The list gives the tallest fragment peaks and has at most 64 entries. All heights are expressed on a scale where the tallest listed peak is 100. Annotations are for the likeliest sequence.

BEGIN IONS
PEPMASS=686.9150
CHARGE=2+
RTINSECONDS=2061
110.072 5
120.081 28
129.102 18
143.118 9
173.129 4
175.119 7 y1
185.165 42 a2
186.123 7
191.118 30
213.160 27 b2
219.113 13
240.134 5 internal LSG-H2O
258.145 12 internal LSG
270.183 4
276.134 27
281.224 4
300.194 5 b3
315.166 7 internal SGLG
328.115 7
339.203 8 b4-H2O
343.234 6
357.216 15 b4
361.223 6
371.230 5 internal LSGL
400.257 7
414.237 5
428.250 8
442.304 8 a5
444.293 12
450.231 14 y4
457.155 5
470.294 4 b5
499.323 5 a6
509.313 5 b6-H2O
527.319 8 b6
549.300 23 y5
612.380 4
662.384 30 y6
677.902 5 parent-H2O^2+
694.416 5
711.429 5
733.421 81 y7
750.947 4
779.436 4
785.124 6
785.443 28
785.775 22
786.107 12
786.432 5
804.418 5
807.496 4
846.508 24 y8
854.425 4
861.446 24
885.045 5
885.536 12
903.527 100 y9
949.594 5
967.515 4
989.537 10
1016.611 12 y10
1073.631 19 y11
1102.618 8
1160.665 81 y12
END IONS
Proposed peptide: VLSGLGIAIVSTSR (99%)
PTMs: none
Formula: C60H109N17O19
Precursor mass error: +5.0 ppm
Backbone bonds with an ion: 10 of 13
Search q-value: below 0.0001
Taxon: Akkermansia muciniphila
Measured neutral mass: 1371.815 Da
Likely also present: AFGLPDDEKGVLIGKVLKGSSADGVLR, charge 4, m/z 686.14; its peaks: b2 219.113, b3 276.134, y4 444.293, y8 804.418, y9 861.446, y10 989.537, y11 1102.618

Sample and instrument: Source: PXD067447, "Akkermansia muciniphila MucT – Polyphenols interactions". Species of origin: Akkermansia muciniphila ATCC BAA-835. Experimental condition: strain: MucT (ATCC BAA-835); material: cells; medium: basal medium; treatment: vehicle control; time: 12 h. Proteolysis was carried out with trypsin. Spectra were acquired by HCD fragmentation; the instrument was Orbitrap Exploris 480.